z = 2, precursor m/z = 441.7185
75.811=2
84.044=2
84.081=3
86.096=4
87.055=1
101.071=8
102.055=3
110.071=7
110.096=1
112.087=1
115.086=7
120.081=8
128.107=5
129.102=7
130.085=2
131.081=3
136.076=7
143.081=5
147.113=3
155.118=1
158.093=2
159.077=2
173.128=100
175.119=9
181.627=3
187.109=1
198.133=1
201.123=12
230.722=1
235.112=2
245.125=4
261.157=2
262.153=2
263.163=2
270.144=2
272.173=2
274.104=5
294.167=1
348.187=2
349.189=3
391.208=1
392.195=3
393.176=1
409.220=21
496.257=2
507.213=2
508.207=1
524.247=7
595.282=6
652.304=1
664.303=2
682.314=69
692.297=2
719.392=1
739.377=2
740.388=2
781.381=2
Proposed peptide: TVSADFSR
Estimated probability: 99%
Other candidates: n/a
PTMs: none
Elemental formula: C37H59N11O14
Theoretical neutral mass: 881.4243 Da
Matched intensity: 72%
Cleavages seen: 7 of 7
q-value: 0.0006
Observed mass: 881.422 Da
Residues whose order the peaks leave open: none
Fragment ions:
mz,ion
173.128,a2
682.314,y6
409.220,y3
201.123,b2
175.119,y1
120.081,immonium F
524.247,y4
595.282,y5
274.104,int. SAD
245.125,y2-NH3
392.195,y3-NH3
131.081,int. SA-CO
781.381,y7
262.153,y2
158.093,y1-NH3
270.144,b3-H2O
664.303,y6-H2O
159.077,int. SA
187.109,int. VS
391.208,y3-H2O
112.087,immonium R-NH3

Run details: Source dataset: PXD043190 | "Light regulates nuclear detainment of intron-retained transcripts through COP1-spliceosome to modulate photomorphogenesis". The material is from Arabidopsis thaliana. Recorded for this sample: genotype: DCS3 overexpression (HA tag); treatment: immunoprecipitation bait DCS3 (HA tag). The protease used was trypsin. Note that the data were acquired on Orbitrap Fusion with HCD fragmentation.